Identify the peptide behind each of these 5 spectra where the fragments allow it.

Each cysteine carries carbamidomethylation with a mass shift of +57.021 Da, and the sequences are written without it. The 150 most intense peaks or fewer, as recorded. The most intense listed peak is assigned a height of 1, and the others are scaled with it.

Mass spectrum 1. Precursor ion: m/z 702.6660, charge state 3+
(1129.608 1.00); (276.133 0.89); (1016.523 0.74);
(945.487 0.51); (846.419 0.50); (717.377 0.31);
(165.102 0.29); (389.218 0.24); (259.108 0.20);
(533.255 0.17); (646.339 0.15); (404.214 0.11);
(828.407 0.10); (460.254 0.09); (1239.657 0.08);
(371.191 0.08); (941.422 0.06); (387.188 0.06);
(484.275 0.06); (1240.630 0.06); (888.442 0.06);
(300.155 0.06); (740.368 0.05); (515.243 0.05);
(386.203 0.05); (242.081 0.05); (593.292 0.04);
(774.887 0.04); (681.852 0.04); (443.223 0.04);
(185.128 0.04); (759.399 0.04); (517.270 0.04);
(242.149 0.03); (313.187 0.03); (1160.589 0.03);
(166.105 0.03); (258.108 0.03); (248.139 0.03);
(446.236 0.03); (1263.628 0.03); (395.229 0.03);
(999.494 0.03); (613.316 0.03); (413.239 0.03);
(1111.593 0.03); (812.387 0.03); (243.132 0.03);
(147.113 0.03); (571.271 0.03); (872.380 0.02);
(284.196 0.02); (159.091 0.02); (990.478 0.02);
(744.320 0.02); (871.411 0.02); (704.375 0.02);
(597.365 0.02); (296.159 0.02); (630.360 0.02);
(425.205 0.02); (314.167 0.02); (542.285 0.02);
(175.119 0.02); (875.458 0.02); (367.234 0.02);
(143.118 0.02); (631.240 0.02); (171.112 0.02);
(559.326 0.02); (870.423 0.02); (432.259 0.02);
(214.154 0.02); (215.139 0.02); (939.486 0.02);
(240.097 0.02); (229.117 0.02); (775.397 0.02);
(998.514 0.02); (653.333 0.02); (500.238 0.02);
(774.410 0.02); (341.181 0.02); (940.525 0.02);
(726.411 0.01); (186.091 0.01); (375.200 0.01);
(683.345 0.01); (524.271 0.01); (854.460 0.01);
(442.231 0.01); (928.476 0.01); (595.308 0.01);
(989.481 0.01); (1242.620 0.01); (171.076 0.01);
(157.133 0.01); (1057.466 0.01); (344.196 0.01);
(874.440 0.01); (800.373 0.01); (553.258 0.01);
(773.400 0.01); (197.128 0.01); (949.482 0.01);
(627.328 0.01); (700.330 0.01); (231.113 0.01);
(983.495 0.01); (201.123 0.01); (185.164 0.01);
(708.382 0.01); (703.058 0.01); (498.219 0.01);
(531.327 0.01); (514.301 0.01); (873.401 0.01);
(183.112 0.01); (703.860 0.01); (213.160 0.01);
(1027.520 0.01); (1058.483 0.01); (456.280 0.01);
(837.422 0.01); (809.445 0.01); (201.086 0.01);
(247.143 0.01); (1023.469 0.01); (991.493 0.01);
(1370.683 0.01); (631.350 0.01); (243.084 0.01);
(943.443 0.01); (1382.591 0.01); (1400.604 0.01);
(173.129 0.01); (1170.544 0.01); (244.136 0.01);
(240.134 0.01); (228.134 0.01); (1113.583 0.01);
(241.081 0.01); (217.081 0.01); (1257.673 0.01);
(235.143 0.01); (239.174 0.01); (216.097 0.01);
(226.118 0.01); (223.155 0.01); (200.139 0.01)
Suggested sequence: LEDAETESQSAVSETPQ(+0.98)KR
Confidence: very likely
Interpreted peaks: 175.119 -> y1; 432.259 -> y3; 630.360 -> y5; 759.399 -> y6; 846.419 -> y7; 945.487 -> y8; 1016.523 -> y9; 774.887 -> y14++; 243.132 -> b2; 371.191 -> y6-H2O++; 828.407 -> y7-H2O; 928.476 -> y8-NH3; 998.514 -> y9-H2O; 999.494 -> y9-NH3; 215.139 -> a2; 386.203 -> internal QSAV; 387.188 -> internal AVSE; 244.136 -> b2 iso1

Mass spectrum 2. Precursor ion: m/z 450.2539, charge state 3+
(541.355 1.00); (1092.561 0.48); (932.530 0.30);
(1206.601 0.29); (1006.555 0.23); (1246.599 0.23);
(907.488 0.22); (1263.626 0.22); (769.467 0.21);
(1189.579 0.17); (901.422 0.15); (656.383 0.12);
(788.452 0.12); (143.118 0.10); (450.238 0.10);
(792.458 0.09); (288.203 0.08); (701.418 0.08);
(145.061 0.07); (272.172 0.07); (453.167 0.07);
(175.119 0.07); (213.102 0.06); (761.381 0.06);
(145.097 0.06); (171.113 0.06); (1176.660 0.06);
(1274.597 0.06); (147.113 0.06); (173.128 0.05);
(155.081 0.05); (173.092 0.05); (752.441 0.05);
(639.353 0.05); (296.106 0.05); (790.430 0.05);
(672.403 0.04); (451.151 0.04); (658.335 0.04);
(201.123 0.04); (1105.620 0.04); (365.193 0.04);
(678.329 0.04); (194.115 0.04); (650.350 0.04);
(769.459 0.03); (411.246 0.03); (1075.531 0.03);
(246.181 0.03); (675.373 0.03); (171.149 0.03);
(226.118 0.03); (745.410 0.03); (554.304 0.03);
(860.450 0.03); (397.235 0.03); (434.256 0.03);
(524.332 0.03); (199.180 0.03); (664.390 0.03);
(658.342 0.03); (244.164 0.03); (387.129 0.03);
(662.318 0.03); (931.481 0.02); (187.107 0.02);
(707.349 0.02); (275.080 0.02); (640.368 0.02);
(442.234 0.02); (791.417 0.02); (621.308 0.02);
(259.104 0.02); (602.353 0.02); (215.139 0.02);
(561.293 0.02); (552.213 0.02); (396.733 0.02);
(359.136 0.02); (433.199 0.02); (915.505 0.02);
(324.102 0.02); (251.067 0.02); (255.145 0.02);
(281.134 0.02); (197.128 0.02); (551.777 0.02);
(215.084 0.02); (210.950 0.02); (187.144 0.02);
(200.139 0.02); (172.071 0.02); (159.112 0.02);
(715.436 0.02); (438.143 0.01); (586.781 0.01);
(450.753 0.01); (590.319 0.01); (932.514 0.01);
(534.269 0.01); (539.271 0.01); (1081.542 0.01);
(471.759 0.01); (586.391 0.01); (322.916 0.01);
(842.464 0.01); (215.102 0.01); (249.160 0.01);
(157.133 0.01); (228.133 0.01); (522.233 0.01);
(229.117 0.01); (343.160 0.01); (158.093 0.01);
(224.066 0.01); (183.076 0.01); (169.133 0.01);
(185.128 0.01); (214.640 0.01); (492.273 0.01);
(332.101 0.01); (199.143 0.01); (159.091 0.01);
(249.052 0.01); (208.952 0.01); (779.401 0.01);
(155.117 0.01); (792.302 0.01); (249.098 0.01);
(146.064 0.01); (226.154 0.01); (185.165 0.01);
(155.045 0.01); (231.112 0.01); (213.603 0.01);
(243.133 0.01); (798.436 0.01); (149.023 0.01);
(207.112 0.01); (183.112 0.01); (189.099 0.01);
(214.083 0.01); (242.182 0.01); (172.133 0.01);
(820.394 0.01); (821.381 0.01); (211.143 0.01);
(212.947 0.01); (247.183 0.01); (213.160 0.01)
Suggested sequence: ATAVVDGAFK(+14.02)EVK
Confidence: likely
Competing matches: ATAVVDGAFKE(+14.02)VK - long shot
Too few site-determining ions to place the modification firmly.
Interpreted peaks for the first candidate: 147.113 -> y1; 246.181 -> y2; 792.458 -> y7; 396.733 -> y7++; 907.488 -> y8; 1006.555 -> y9; 1105.620 -> y10; 1176.660 -> y11; 639.353 -> y12++; 173.092 -> b2; 155.081 -> b2-H2O; 226.118 -> b3-H2O; 145.097 -> a2; 247.183 -> y2 iso1

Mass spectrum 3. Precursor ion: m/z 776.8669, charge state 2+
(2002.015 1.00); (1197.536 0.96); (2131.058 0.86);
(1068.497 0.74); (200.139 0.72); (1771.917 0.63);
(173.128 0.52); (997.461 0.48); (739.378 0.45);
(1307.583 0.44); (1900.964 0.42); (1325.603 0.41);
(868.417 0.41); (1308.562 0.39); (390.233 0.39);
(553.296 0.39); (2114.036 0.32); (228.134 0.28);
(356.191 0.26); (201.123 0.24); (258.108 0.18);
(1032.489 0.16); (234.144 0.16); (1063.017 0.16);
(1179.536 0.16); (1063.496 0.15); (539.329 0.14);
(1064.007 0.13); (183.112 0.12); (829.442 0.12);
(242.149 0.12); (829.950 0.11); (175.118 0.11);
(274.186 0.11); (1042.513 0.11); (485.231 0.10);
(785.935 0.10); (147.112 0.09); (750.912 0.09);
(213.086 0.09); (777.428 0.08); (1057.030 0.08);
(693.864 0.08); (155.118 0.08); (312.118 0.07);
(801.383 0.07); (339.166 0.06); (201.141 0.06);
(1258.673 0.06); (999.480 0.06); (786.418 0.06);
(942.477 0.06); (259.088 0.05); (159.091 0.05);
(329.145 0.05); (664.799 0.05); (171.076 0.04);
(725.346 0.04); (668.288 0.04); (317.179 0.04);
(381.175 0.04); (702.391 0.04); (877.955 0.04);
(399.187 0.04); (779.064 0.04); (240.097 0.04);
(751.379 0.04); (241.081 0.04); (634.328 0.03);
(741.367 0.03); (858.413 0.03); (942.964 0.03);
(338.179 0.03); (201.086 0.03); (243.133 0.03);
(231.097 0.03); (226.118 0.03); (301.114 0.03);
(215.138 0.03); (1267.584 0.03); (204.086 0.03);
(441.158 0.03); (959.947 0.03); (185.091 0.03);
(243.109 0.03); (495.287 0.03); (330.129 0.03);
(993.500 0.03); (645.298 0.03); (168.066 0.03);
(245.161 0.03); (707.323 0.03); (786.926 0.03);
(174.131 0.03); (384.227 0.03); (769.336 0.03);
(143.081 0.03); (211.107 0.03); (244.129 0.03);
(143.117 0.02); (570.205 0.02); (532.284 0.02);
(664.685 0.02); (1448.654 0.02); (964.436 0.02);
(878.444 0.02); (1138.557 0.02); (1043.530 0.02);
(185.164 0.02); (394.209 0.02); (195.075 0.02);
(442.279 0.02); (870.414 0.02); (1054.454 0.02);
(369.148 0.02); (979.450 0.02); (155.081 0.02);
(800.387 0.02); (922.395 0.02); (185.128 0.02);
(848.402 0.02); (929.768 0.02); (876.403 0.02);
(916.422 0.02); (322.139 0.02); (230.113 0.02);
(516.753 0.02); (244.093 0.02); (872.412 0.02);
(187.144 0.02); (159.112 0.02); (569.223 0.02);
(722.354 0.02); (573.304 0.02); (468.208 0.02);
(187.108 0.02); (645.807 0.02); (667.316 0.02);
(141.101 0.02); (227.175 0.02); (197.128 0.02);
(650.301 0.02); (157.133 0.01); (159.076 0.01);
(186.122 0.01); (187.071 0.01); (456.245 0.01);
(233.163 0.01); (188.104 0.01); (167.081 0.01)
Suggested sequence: NLQEAEEWYK(+27.99)SK
Confidence: very likely
Interpreted peaks: 147.112 -> y1; 234.144 -> y2; 390.233 -> y3; 553.296 -> y4; 739.378 -> y5; 868.417 -> y6; 997.461 -> y7; 1068.497 -> y8; 1197.536 -> y9; 1325.603 -> y10; 228.134 -> b2; 356.191 -> b3; 485.231 -> b4; 722.354 -> y5-NH3; 979.450 -> y7-H2O; 1179.536 -> y9-H2O; 1307.583 -> y10-H2O; 1308.562 -> y10-NH3; 211.107 -> b2-NH3; 338.179 -> b3-H2O; 339.166 -> b3-NH3; 468.208 -> b4-NH3; 668.288 -> b6-NH3; 200.139 -> a2; 201.086 -> internal EA; 226.118 -> internal K(+27.99)S-H2O; 230.113 -> internal QE-CO; 240.097 -> internal QE-H2O; 242.149 -> internal LQ; 244.129 -> internal K(+27.99)S; 258.108 -> internal QE; 312.118 -> internal EAE-H2O; 329.145 -> internal QEA; 330.129 -> internal EAE; 159.091 -> immonium W; 201.141 -> a2 iso1

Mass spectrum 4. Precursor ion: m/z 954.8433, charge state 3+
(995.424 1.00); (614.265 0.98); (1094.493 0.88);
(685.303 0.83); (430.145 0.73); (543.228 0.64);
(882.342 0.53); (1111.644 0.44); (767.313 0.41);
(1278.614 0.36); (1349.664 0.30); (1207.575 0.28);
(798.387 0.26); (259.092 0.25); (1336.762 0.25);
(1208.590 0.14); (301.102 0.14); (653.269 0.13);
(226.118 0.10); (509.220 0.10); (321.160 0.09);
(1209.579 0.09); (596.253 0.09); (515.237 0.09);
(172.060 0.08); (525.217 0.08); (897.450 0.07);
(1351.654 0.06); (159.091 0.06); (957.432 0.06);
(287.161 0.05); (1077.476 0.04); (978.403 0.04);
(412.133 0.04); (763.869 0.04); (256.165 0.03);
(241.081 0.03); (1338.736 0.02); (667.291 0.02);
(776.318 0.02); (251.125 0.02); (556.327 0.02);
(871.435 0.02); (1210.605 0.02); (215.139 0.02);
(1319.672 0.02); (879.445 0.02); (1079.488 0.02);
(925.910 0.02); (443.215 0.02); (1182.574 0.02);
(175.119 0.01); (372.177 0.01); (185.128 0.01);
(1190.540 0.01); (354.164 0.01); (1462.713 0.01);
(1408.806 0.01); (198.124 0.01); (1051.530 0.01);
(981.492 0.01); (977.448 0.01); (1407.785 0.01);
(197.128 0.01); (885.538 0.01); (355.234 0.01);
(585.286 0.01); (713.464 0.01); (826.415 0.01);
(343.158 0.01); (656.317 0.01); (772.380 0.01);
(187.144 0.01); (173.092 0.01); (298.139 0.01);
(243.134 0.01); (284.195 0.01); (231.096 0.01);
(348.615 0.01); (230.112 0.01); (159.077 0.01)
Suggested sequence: VDQVQDIVTGNPTVIKM(+15.99)VVSFNRGAR at M+3
Confidence: long shot
Competing matches: VDQVQDIVTGNP(+15.99)TVIKMVVSFNRGAR at M+3 - long shot
Too few site-determining ions to place the modification firmly.
Interpreted peaks for the first candidate: 175.119 -> y1; 287.161 -> y5++; 343.158 -> b3; 685.303 -> b6; 798.387 -> b7; 897.450 -> b8; 667.291 -> b6-H2O; 879.445 -> b8-H2O; 981.492 -> b9-NH3; 1349.664 -> b13-H2O

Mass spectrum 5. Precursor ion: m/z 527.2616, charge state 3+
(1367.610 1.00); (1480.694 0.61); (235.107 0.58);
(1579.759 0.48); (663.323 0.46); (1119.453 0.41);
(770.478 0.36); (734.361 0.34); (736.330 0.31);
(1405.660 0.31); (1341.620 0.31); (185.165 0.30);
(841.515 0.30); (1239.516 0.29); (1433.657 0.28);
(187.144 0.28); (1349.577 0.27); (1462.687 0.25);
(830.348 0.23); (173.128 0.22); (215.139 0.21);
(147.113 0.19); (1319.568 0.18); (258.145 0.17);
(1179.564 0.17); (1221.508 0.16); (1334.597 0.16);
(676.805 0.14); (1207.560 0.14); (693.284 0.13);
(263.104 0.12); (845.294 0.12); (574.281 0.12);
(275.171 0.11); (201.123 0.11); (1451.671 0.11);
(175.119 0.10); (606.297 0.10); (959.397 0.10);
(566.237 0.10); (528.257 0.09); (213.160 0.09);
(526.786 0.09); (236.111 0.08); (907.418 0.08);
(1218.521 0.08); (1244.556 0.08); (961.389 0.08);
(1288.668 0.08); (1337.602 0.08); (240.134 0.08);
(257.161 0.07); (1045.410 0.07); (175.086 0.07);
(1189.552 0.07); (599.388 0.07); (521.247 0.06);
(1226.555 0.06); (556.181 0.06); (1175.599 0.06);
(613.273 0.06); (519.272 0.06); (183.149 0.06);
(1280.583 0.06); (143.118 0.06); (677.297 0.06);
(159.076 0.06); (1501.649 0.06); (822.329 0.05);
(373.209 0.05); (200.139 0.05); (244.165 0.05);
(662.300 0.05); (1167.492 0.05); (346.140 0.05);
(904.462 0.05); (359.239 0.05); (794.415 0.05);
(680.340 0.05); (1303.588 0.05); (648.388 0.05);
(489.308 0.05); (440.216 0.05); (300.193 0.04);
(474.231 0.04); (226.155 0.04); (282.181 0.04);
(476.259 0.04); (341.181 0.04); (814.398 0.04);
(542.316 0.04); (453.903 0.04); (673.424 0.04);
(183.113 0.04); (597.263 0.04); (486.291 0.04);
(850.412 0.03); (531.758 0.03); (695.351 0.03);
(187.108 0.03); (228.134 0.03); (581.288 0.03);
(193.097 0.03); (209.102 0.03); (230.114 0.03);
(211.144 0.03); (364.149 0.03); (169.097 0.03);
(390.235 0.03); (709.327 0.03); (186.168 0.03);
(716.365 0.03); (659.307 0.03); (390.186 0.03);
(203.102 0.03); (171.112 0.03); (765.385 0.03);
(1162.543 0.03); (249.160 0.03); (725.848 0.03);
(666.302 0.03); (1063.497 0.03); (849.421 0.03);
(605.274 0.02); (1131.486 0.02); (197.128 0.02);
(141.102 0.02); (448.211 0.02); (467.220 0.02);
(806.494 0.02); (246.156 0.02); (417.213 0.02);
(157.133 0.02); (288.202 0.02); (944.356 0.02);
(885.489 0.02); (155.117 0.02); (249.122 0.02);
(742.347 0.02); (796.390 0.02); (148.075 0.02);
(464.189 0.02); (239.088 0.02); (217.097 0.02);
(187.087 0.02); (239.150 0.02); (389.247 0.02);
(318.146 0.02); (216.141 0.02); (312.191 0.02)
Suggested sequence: VLSLAQEQVGGSPEK, carrying a potassium ion in place of a proton (+37.956 Da) at an undetermined site
Confidence: very likely
Interpreted peaks: 147.113 -> y1; 373.209 -> y3; 187.108 -> y3++; 574.281 -> y6; 1167.492 -> y11; 1280.583 -> y12; 1367.610 -> y13; 1480.694 -> y14; 213.160 -> b2; 300.193 -> b3; 907.418 -> b8; 1063.497 -> b10; 1207.560 -> b12; 1433.657 -> b14; 258.145 -> y2-H2O; 1349.577 -> y13-H2O; 1462.687 -> y14-H2O; 282.181 -> b3-H2O; 1189.552 -> b12-H2O; 185.165 -> a2; 1179.564 -> a12; 1405.660 -> a14; 521.247 -> p-H2O+++; 1579.759 -> p; 186.168 -> a2 iso1

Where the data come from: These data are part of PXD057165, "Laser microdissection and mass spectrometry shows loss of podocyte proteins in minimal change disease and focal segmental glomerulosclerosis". Source organism: Homo sapiens. Cleaved with trypsin. Measurements were performed with Q Exactive as the instrument.